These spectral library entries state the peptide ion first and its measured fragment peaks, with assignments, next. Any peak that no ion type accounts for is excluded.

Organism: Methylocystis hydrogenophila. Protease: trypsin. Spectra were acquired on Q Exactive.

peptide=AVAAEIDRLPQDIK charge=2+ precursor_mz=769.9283
129.1024,443 y1-H2O
130.0864,232 y1-NH3
143.1180,486 a2
147.1129,551 y1
171.1129,438 b2
201.1234,580 internal ID-CO
229.1182,232 internal ID
242.1500,416 b3
260.1969,773 y2
341.1460,180 internal PQD
375.2227,118 y3
442.2284,123 b5
600.3362,310 y5
684.8774,355 y12^2+
826.4420,167 b8
869.5215,177 y7
939.5272,346 b9
984.5449,145 y8
1097.6340,192 y9
1164.6462,122 b11
1226.6730,191 y10
1279.6663,1000 b12
1297.7090,151 y11
1368.7535,193 y12
1392.7534,201 b13
Conf.: 99%

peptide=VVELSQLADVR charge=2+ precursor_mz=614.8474
86.0971,590 imm L/I
102.0554,77 imm E
171.1492,1000 a2
175.1189,241 y1
199.1442,710 b2
201.1231,112 internal LS
215.1387,151 internal EL-CO
216.0981,57 internal SQ
229.1178,154 internal VE
243.1342,57 internal EL
274.1872,673 y2
328.1869,444 b3
330.1656,50 internal ELS
342.2012,64 internal VEL
389.2142,108 y3
460.2515,202 y4
573.3373,212 y5
701.3969,194 y6
788.4257,719 y7
901.5089,407 y8
1012.5445,86 y9-H2O
1013.5314,62 y9-NH3
1030.5524,774 y9
Conf.: 99%

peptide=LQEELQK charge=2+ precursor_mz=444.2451
84.0451,28 imm E-H2O
84.0813,61 imm K-NH3
86.0971,1000 imm L/I
101.0715,40 imm Q
129.1026,89 y1-H2O
130.0862,45 y1-NH3
147.1127,74 y1
214.1540,17 a2
225.1236,84 b2-NH3
241.0822,28 internal EE-H2O
242.1500,176 b2
258.1451,63 y2-NH3
259.0921,25 internal EE
275.1711,71 y2
354.1676,26 b3-NH3
371.1920,21 b3
378.6978,90 y6-H2O^2+
387.7033,31 y6^2+
388.2555,63 y3
500.2345,26 b4
517.3027,38 y4
646.3404,256 y5
756.3920,25 y6-H2O
757.3737,129 y6-NH3
774.4003,86 y6
Conf.: 99%